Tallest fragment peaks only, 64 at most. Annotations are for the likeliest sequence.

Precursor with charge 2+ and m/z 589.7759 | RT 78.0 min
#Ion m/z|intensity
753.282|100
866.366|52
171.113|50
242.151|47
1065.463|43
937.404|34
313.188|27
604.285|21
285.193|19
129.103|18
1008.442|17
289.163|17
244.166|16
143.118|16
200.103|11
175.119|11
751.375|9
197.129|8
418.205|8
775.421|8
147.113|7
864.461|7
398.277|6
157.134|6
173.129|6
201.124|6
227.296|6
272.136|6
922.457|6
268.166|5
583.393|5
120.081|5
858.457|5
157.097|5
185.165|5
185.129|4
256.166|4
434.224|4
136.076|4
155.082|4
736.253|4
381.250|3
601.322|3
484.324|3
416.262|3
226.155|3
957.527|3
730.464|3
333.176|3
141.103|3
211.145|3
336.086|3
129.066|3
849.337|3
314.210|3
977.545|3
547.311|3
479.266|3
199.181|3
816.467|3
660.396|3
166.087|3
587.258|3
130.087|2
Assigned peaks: y1 +R (175.119) | y2 +N (289.163) | y3 +E (418.205) | y4 +W (604.285) | y5 +C[+45.9877] (753.282) | y6 +I (866.366) | y7 +A (937.404) | y8 +A (1008.442) | y9 +G (1065.463) | b2 +LG (171.113) | b3 +A (242.151) | b4 +A (313.188) | y2-NH3 (272.136) | y4-NH3 (587.258) | y5-NH3 (736.253) | y6-NH3 (849.337) | a2 (143.118) | a4 (285.193) | int(GA) (129.066) | int(AI-CO) (157.134) | int(AI) (185.129) | int(GAA) (200.103) | int(AAI) (256.166) | int(C[+45.9877]W) (336.086)
Call: LGAAIC[+45.9877]WENR
Assignment confidence: 0.70
Other possibilities: IGAAIC[+45.9877]WENR - 0.25
Observed mass: 1177.537 Da

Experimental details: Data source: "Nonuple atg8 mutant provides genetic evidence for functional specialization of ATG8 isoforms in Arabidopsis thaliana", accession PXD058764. The sample comes from Arabidopsis thaliana. Sample details: strain: Col-0; material: seedlings, 7-day-old; extract: streptavidin pull-down of biotinylated proteins, on-bead trypsin digest. The digest was prepared with trypsin. The measurements used Orbitrap Exploris 480 as the mass spectrometer and HCD for fragmentation.